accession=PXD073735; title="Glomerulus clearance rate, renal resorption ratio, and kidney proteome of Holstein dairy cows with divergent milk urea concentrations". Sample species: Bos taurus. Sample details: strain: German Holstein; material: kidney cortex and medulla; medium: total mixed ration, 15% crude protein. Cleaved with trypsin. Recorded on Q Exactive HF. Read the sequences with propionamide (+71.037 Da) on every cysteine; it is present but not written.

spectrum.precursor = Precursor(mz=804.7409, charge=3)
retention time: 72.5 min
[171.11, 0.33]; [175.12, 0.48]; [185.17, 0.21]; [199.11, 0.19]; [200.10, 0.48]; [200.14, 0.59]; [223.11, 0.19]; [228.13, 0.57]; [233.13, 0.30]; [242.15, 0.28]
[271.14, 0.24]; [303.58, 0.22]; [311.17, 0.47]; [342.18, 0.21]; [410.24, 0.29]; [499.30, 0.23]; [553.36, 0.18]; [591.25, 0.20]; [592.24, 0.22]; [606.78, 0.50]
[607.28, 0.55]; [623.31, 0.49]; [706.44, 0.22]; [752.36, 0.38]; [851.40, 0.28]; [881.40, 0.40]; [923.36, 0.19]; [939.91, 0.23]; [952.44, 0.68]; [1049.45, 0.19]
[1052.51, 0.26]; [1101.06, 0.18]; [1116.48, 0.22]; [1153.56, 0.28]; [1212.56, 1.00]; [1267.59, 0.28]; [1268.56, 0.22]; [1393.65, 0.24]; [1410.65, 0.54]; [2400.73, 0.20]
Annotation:
int PT-CO 171.11
y1 175.12
int PT 199.11
a2 200.14
b2 228.13
int IQ 242.15
b3-H2O 311.17
b4-H2O 410.24
y10^2 606.78
y5 623.31
y6 752.36
y7 881.40
y8 952.44
y10 1212.56
y12 1410.65
Likeliest peptide: NLTVIQVYAPTPYAEEGEVYR
Estimated probability: 90%
Mods: none | Chemical formula: C110H166N26O35 | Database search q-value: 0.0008 | Species: Bos taurus | Precursor neutral mass: 2411.201 Da | Cleavage: one end was not made by the enzyme | Order not shown by the fragments: N1-L2, T3-A9, P10-T11, P12-Y13, G17-Y20